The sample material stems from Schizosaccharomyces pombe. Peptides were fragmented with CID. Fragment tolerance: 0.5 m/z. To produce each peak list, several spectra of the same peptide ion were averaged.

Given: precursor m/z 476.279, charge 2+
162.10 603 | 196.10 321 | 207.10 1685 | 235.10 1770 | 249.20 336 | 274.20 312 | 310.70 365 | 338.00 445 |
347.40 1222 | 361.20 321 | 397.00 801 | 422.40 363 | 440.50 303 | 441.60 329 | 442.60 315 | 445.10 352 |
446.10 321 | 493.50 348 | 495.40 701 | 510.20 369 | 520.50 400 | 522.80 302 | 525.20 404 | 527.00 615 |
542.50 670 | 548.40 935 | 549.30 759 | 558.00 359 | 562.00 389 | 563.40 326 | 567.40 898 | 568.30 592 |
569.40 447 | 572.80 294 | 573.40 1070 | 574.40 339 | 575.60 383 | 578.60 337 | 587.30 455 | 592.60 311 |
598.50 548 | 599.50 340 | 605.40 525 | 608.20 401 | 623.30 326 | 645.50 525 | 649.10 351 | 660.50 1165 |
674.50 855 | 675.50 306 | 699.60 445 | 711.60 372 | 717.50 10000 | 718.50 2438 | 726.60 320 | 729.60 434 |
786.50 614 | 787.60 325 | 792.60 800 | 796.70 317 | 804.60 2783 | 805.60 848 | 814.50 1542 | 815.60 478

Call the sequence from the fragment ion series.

From precursor m/z 476.279 and charge 2+, the neutral mass comes to 950.543 Da.

With water plus a proton (19.018) as the starting point, the y ladder from the C-terminus reads:
y 347.40: +328.38 = unidentified residues
y 573.40: +226.00 = a gap that fits E + P, or L/I + L/I (order open)
y 660.50: +87.10 = S
y 717.50: +57.00 = G
y 804.60: +87.10 = S
From the end of the y ladder to the whole peptide (MH+): 146.95 = F

Reading from the N-terminal end, the b series starts at a proton (1.007):
b 235.10: +234.09 = unidentified residues
b 605.40: +370.30 = unidentified residues
Going from the last b ion to the whole peptide (MH+ minus water): 328.14 = unidentified residues

From these steps alone: FSGS<gap 226.00><gap 328.38>.

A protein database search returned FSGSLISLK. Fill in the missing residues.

Gap 226.00 -> LI (226.168)
Gap 328.38 -> SLK (328.211)
The whole peptide comes to 950.544 Da, against 950.543 measured.

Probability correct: 99%
What each peak is: 717.50 = y7, 804.60 = y8, 718.50 = y7 iso1, 235.10 = b2, 207.10 = a2, 347.40 = y3, 660.50 = y6, 573.40 = y5, 674.50 = b7-H2O, 786.50 = y8-H2O, 605.40 = b6, 587.30 = b6-H2O, 699.60 = y7-H2O, 574.40 = y5 iso1, 361.20 = b4-H2O, 274.20 = b3-H2O, 675.50 = b7-H2O iso1